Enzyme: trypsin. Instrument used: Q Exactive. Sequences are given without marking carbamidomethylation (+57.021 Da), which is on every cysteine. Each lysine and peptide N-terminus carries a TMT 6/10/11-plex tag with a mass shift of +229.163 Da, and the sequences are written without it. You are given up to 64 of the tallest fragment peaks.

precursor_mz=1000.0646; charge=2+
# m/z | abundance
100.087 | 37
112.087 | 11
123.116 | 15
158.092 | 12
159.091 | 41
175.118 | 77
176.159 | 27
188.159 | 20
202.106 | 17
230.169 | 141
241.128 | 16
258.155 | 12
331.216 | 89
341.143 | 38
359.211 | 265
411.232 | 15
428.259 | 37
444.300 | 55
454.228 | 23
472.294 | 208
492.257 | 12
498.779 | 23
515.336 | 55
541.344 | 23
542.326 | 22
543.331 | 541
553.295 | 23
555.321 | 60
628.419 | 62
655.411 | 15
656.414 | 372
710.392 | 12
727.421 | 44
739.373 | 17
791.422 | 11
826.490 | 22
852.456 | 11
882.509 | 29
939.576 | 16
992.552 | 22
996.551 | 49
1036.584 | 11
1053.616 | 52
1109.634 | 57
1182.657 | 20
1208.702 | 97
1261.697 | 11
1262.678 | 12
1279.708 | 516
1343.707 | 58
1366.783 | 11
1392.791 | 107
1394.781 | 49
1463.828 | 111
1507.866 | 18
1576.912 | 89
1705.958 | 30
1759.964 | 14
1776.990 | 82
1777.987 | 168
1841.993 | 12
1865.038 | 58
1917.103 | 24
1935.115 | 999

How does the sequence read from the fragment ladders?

The precursor m/z of 1000.0646 at charge 2+ translates to a neutral mass of 1998.115 Da.

The y ladder begins at 19.018 (water plus a proton) and is read from the C-terminus:
y1 175.118: +156.100 = R
y ion 492.257: +317.139 = maybe M + W; order not shown
y ion 791.422: +299.165 = maybe L/I + W; order not shown
y ion 1343.707: +552.285 = an unresolved gap
From the final y ion to the full peptide (MH+): 655.41 = an unresolved gap

b ions read from the N-terminal end; the starting point is a proton (1.007):
b1 359.211: +358.204 = E with the terminal +229.16
b2 472.294: +113.083 = L/I
b3 543.331: +71.037 = A
b4 656.414: +113.083 = L/I
b6 882.509: +226.095 = maybe E + P; order not shown
b7 996.551: +114.042 = N
b8 1109.634: +113.083 = L/I
b9 1208.702: +99.068 = V
b10 1394.781: +186.079 = W
b11 1507.866: +113.085 = L/I

Reading, N- to C-terminus: ELAL[226.095 Da]NLVWL[317.139 Da]R (unresolved stretches are given as masses). Leu and Ile weigh the same, so both are written L.

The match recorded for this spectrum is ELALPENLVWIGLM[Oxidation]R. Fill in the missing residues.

PE weighs 226.095, for the gap of 226.095.
GLM[Oxidation] weighs 317.141, for the gap of 317.139.
The whole peptide comes to 1998.118 Da, against 1998.115 measured.

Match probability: 99%
Assigned peaks:
112.087 Imm-R-NH3
158.092 y1-NH3
159.091 Imm-W
175.118 y1
230.169 whole tag
258.155 y2-CH4SO
331.216 a1
341.143 internal PEN
359.211 b1
428.259 y4-CH4SO
444.300 a2
454.228 internal LPEN
472.294 b2
492.257 y4
515.336 a3
541.344 y5-CH4SO
543.331 b3
553.295 internal PENLV
628.419 a4
656.414 b4
727.421 y6-CH4SO
739.373 internal PENLVW
791.422 y6
826.490 y7-CH4SO
882.509 b6
939.576 y8-CH4SO
996.551 b7
1053.616 y9-CH4SO
1109.634 b8
1182.657 y10-CH4SO
1208.702 b9
1279.708 y11-CH4SO
1343.707 y11
1366.783 a10
1392.791 y12-CH4SO
1394.781 b10
1463.828 y13-CH4SO
1507.866 b11
1576.912 y14-CH4SO